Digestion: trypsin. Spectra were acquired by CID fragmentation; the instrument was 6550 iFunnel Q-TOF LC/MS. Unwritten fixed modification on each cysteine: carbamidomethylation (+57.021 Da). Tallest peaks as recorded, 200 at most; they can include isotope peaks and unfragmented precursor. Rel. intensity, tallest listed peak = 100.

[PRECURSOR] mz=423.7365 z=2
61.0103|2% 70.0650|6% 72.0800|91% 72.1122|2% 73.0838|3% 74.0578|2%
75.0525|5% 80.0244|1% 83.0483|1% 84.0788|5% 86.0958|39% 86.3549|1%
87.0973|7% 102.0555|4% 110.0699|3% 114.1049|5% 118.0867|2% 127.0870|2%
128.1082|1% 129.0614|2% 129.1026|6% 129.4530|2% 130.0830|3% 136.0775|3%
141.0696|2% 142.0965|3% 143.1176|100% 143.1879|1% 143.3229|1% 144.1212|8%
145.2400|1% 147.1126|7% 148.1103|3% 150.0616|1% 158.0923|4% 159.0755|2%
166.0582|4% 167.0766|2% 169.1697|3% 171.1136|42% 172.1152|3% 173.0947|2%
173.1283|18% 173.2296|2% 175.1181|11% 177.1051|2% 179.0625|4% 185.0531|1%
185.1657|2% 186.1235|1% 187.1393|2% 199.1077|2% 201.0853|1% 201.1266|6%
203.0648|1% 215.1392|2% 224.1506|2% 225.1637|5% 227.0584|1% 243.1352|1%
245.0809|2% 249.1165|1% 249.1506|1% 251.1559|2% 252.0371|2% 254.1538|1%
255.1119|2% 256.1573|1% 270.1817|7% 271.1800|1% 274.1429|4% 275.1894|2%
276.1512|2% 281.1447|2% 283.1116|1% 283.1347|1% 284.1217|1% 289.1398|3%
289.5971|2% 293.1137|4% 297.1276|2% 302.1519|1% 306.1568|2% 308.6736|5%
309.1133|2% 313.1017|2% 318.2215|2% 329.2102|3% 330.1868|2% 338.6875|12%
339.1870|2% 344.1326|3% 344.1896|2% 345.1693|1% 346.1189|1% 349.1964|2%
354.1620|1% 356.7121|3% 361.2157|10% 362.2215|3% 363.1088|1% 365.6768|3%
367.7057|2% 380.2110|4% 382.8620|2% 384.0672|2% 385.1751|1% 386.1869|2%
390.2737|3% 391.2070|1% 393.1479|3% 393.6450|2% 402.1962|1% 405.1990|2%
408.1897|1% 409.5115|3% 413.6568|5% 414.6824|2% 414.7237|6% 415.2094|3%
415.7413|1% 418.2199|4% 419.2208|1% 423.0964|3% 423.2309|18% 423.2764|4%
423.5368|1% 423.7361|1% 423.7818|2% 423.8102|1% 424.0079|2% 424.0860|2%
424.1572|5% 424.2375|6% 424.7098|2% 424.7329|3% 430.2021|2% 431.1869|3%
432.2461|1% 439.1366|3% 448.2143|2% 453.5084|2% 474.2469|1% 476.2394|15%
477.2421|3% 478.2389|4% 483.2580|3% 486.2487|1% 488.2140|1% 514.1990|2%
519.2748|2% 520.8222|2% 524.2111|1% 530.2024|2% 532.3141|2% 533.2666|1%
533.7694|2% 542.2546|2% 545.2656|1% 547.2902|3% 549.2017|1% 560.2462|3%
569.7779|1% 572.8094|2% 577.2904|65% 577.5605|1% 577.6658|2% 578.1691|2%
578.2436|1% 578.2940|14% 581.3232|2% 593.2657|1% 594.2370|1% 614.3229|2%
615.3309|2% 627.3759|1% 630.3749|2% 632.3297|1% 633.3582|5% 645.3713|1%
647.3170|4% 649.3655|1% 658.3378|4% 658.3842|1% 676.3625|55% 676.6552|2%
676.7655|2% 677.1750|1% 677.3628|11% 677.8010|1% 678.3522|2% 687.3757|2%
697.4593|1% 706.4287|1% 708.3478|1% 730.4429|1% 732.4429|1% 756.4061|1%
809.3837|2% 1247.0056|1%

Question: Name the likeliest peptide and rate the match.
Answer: GIVTDSVR
Probability correct: 95%

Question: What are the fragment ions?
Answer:
72.0800: immonium V
73.0838: immonium V 13C
86.0958: immonium L/I
143.1176: a2
144.1212: a2 13C
158.0923: y1-NH3
171.1136: b2
172.1152: b2 13C
175.1181: y1
203.0648: internal-DS
270.1817: b3
338.6875: y6 2+
339.1870: y6 2+ 13C
344.1896: y3-NH3
361.2157: y3
362.2215: y3 13C
414.7237: prec-H2O 2+
423.7361: prec 2+
476.2394: y4
477.2421: y4 13C
486.2487: b5
577.2904: y5
658.3378: y6-H2O
676.3625: y6

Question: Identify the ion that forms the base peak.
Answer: The peak at m/z 143.1176 is the ion a2, which here means the first 2 residues (GI), charge 1+, minus CO.

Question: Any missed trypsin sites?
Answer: The peptide contains none.